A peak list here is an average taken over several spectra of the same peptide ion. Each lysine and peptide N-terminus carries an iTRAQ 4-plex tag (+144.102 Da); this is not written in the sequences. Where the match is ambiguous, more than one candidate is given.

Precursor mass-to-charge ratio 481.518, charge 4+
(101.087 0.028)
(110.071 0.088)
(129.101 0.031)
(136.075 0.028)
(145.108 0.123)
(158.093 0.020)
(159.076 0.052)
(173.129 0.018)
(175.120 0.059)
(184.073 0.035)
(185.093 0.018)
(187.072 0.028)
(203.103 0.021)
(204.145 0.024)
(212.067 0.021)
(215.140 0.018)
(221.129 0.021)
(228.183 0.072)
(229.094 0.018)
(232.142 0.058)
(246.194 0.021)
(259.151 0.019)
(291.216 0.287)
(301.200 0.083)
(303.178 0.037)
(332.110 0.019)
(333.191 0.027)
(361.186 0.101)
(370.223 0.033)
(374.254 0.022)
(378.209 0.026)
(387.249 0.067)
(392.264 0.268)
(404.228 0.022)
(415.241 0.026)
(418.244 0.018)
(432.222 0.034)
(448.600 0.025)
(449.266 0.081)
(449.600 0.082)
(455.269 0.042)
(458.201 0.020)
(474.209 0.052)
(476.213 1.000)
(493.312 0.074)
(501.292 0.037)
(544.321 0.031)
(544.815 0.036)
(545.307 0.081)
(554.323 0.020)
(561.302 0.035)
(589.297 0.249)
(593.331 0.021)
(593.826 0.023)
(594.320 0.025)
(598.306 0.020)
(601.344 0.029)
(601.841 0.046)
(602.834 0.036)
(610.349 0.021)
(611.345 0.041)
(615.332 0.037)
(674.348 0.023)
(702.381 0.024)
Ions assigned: tag ion = 145.108; internal TT-H2O = 185.093; internal TT = 203.103; a1 = 204.145; internal NN = 229.094; b1 = 232.142; y1 = 291.216; a2 = 333.191; b2 = 361.186; y2-H2O = 374.254; internal NK = 387.249; y2 = 392.264; b3-H2O = 458.201; b3 = 476.213; y3 = 493.312; internal NKN = 501.292; b7^2 = 544.815; y7^2 = 554.323; a4 = 561.302; b4 = 589.297; b8^2 = 601.841; y8-NH3^2 = 602.834; y8^2 = 611.345; internal NKNN = 615.332; b5 = 702.381
Ranking:
1. SEDIINKNNNTTK (near certain)
Chemical formula: C72[13C]9H139N22[15N]3O28 | Monoisotopic mass: 1922.0434 Da | Order taken from the database: none

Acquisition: Sampled organism(s): Plasmodium falciparum. Fragmentation technique: HCD.